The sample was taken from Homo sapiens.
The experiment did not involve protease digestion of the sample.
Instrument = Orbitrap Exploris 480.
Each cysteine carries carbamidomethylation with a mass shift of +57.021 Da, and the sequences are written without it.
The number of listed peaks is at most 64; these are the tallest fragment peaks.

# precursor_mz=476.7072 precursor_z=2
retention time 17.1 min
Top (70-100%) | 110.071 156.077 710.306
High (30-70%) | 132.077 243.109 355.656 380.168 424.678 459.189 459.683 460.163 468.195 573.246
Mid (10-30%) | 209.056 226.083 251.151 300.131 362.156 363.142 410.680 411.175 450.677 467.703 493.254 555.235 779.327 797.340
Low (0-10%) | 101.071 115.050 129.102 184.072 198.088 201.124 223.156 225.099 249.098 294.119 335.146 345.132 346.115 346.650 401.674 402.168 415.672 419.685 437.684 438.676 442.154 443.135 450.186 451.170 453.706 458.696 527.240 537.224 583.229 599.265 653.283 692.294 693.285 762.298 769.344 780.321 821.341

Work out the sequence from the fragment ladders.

Precursor at m/z 476.7072 and 2+, hence neutral mass 951.400 Da.

The y series is read from the C-terminus and starts from water plus a proton (19.018):
y1 156.077: +137.059 = H
y3 300.131: +144.054 = a gap (could be G + S, in either order)
y4 460.163: +160.032 = C(+57.02)
y5 573.246: +113.083 = L/I
The last y ion falls 379.16 short of MH+, which corresponds to an unassigned stretch

Stepping through the b ions from the N-terminus, beginning from a proton (1.007):
b2 243.109: +242.102 = a gap (could be N + Q, in either order)
b3 380.168: +137.059 = H
b4 493.254: +113.086 = L/I
b5 653.283: +160.029 = C(+57.02)
b6 710.306: +57.023 = G
b7 797.340: +87.034 = S
What is left from the last b ion to MH+ less water: 137.06 = H

Putting the steps together: [242.102 Da]HLCGSH. This is not a full sequence. Any L could be I.

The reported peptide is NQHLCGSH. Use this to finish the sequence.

242.102: NQ, 242.102 by calculation
Peptide mass: 951.398 Da (calculated).

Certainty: almost certain
Fragment assignments:
ion	m/z
y1	156.08
y3	300.13
y4	460.16
y5	573.25
y7++	419.69
b2	243.11
b3	380.17
b4	493.25
b5	653.28
b6	710.31
b6++	355.66
b7	797.34
y4-H2O	442.15
y5-H2O	555.24
y7-NH3	821.34
y7-H2O++	410.68
y7-NH3++	411.18
b2-H2O	225.10
b2-NH3	226.08
b3-H2O	362.16
b3-NH3	363.14
b6-H2O	692.29
b6-NH3	693.29
b6-H2O++	346.65
b7-H2O	779.33
a7	769.34
parent-H2O++	467.70
parent-NH3++	468.20
HL-CO internal	223.16
HL internal	251.15
Imm-Q	101.07
Imm-H	110.07